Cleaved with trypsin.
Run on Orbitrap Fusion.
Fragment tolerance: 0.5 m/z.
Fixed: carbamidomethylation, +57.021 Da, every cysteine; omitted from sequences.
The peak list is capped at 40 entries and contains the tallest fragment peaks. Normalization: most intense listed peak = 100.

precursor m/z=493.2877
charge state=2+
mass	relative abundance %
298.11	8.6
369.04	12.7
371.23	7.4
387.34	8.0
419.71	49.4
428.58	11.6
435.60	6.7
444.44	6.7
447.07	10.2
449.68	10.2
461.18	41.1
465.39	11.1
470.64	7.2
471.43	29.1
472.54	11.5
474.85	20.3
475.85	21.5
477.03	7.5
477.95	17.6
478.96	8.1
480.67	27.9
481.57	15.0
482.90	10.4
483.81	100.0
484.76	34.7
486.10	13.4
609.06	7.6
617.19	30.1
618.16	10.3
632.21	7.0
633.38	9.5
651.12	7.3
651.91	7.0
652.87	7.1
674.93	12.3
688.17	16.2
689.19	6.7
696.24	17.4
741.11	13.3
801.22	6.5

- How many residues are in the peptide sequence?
  Residue count: 11.

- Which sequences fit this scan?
  SPLAGGVLSGK
Confidence in the match: 0.98
Runners-up: none found

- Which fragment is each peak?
  y7 617.19 | y8 688.17 | y9 801.22 | y10++ 449.68 | b3 298.11 | b4 369.04 | b6 482.90 | y5-NH3 486.10 | p-H2O++ 483.81 | y7 M+1 618.16 | y8 M+1 689.19

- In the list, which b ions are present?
  b3, b4 and b6.

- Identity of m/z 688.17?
  Ion: y8. m/z: 688.17. Corresponds to the last 8 residues (AGGVLSGK), charge 1+.

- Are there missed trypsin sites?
  None were missed.

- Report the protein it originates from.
  NADP-dependent oxidoreductase domain-containing protein (KP509_02G041100, A0A8T2V911), residues 282 to 292 (shared; other genes: 4).